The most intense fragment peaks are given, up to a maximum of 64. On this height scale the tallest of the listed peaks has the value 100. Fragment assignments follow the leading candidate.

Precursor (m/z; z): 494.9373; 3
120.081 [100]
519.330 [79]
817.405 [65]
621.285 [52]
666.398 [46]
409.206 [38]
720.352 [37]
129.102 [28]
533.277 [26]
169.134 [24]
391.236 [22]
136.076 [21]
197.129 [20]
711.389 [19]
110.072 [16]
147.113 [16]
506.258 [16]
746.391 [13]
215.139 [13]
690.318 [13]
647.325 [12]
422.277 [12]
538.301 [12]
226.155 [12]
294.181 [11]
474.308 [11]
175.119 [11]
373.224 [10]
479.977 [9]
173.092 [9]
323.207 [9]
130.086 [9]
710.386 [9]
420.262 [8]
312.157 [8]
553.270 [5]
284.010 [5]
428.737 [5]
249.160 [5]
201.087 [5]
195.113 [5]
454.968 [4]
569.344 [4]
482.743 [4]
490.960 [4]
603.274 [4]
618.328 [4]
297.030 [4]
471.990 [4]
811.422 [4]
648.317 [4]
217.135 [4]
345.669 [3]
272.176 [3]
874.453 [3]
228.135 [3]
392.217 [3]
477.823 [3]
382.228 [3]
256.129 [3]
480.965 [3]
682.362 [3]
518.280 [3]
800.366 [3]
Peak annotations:
ion	m/z
imm F	120.081
y1-H2O	129.102
y1-NH3	130.086
y1	147.113
int. PV-CO	169.134
int. PP	195.113
int. PV	197.129
b2	226.155
int. PPV	294.181
int. PVD	312.157
b3	323.207
b7-H2O^2	373.224
b7^2	382.228
int. PPPV	391.236
y4	392.217
y8^2	409.206
b4	420.262
y9^2	482.743
y5	506.258
b5	519.330
int. PPPVF	538.301
y6-H2O	603.274
y6	621.285
b6	666.398
y7	720.352
y8	817.405
Shortlist:
#1 KPPPVFPVDNSSAK (0.99)
Modifications: none
Molecular formula: C68H107N17O20
Calculated mass: 1481.7878 Da
Precursor error: +1.5 ppm
Matched intensity: 69%
Source protein: FMR1-interacting protein NUFIP2 (NUFIP2, Q7Z417)
Organism: Homo sapiens
Observed mass: 1481.790 Da
Order taken from the database: K1-P2, S11-A13

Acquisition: Source organism: Homo sapiens. Precursors were fragmented using HCD.